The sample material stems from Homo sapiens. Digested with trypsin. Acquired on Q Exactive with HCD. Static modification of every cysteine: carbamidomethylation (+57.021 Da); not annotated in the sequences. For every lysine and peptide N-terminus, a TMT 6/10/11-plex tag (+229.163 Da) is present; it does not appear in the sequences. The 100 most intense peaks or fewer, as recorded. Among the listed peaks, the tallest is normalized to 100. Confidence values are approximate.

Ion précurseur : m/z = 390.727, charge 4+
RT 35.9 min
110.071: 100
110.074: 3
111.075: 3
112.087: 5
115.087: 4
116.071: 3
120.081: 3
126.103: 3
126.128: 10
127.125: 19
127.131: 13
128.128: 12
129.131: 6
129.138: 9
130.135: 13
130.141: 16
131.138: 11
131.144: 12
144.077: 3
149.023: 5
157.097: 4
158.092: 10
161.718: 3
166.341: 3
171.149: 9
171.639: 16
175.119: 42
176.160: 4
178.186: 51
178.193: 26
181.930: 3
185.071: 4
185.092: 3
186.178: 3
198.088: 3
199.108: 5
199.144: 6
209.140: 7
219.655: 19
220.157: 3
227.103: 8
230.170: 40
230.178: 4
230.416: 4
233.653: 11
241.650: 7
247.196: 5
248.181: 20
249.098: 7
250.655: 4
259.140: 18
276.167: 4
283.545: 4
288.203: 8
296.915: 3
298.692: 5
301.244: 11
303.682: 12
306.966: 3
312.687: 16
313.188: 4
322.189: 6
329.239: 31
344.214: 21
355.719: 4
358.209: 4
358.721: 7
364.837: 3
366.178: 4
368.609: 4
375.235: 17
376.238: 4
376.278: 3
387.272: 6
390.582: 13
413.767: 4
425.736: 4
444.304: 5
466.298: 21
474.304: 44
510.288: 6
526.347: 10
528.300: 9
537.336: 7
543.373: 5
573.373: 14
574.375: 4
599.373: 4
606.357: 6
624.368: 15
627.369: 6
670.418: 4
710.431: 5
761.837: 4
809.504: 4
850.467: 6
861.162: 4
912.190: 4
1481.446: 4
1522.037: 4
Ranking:
1. VHASPEHVVVTR, probability 0.99
Modifications: only the fixed ones
Molecular formula: C66[13C]4H115N20[15N]O19
Monoisotopic mass: 1558.8783 Da
Bonds covered: 10 of 11
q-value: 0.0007
Protein: Inter-alpha-trypsin inhibitor heavy chain H4 (ITIH4, Q14624)
Species: Homo sapiens
Termini: one end was not made by the enzyme
Order taken from the database: P5-E6
Fragment assignments: imm H 110.071 | imm H isotope 111.075 | imm R-NH3 112.087 | reporter 126.128 | reporter 127.125 | reporter 127.131 | reporter 128.128 | reporter 129.131 | reporter 129.138 | reporter 130.135 | reporter 130.141 | reporter 131.138 | reporter 131.144 | int(SP-CO) 157.097 | y1-NH3 158.092 | int(VV-CO) 171.149 | y1 175.119 | int(SP) 185.092 | int(PE-CO) 199.108 | int(VV) 199.144 | int(PE) 227.103 | whole tag 230.170 | b2++ 233.653 | y2-NH3 259.140 | y2 276.167 | a1 301.244 | b4-H2O++ 303.682 | b4++ 312.687 | b4++ isotope 313.188 | b1 329.239 | y6++ 355.719 | y3-NH3 358.209 | int(EHV) 366.178 | y3 375.235 | y3 isotope 376.238 | b6++ 425.736 | b2 466.298 | y4 474.304 | b3 537.336 | y5 573.373 | y5 isotope 574.375 | b4-H2O 606.357 | b4 624.368 | y6 710.431 | b6 850.467